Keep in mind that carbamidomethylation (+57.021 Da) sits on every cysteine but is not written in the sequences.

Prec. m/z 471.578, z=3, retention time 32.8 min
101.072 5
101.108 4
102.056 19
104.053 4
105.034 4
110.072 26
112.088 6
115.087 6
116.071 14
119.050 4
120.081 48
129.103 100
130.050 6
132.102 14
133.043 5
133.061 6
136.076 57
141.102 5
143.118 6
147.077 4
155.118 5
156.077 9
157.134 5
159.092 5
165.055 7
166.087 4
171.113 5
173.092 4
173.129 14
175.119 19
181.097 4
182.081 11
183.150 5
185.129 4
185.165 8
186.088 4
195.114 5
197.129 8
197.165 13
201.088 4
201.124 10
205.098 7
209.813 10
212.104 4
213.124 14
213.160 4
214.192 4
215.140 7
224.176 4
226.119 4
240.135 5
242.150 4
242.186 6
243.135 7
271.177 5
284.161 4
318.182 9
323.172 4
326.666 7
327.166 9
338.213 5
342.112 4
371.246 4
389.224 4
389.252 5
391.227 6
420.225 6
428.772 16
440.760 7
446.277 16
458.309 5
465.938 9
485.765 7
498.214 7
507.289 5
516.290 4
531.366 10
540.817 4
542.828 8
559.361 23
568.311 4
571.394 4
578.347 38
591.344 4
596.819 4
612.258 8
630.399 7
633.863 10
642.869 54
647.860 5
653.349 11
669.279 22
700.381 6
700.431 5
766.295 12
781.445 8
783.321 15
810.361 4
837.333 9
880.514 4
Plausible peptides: {"KLFGLANGNRCY": "near certain, 99%"}
Modifications: only the fixed ones; Theoretical neutral mass: 1411.7031 Da; Share of listed intensity explained: 30%; Measured neutral mass: 1411.712 Da; Termini: one end was not made by the enzyme
Peak identities: 101.108: a1, 112.088: R-NH3 immonium, 120.081: F immonium, 133.043: C(cam) immonium, 136.076: Y immonium, 182.081: y1, 214.192: a2, 224.176: b2-H2O, 242.150: internal GLA, 242.186: b2, 271.177: b5-H2O^2, 318.182: internal LFG, 342.112: y2, 371.246: b3-H2O, 389.252: b3, 446.277: b4, 498.214: y3, 531.366: a5, 559.361: b5, 612.258: y4, 630.399: b6, 669.279: y5, 766.295: y6-NH3, 783.321: y6, 837.333: y7-NH3

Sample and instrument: Biological source: Macrostomum lignano. Protease for the digest: Lys-N. The measurements used Q Exactive as the mass spectrometer and HCD for fragmentation.